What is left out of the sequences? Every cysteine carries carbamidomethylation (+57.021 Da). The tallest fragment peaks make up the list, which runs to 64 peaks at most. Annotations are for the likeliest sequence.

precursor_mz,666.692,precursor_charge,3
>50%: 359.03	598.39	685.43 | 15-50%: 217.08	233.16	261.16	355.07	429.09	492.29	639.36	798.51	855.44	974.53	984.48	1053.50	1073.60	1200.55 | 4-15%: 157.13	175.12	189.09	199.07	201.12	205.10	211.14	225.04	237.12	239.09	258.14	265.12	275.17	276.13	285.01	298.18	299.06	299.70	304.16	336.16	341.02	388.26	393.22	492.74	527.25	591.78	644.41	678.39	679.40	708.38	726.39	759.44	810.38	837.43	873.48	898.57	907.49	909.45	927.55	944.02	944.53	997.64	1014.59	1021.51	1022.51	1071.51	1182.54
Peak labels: 685.43: y6, 598.39: y5, 798.51: y7, 1200.55: b11, 984.48: b9, 1053.50: b10-H2O, 855.44: b8, 217.08: int(SE), 492.29: b5, 639.36: b6, 388.26: y3, 1182.54: b11-H2O, 1014.59: y9, 299.70: y5++, 275.17: y2, 199.07: int(SE-H2O), 927.55: y8, 393.22: b4, 837.43: b8-H2O, 201.12: int(LS), 1071.51: b10, 726.39: b7, 527.25: b10-H2O++, 258.14: y2-NH3, 157.13: a2, 591.78: b11-H2O++, 211.14: int(PL), 298.18: int(LSP), 492.74: b9++, 189.09: int(SE-CO), 708.38: b7-H2O
Rank 1: ALAHVFSEESELSPLLQK, 0.99
PTMs: none
Formula: C90H144N22O29
Calculated mass: 1997.0470 Da
Intensity explained: 49%
Backbone bonds with an ion: 12 of 17
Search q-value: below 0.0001
Precursor neutral mass: 1997.054 Da

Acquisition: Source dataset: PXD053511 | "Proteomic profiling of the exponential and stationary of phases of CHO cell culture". The sample was obtained from Cricetulus griseus. Conditions of this sample: strain: CHO-K1GS (non-antibody producing); material: cell pellet; medium: CD FortiCHO with 4 mM L-glutamine; treatment: cycloheximide before harvest; dose: 100 µg/ml for 5 min; time: 96 h (exponential phase). Enzyme: trypsin. Acquisition details: instrument Orbitrap Eclipse, fragmentation HCD.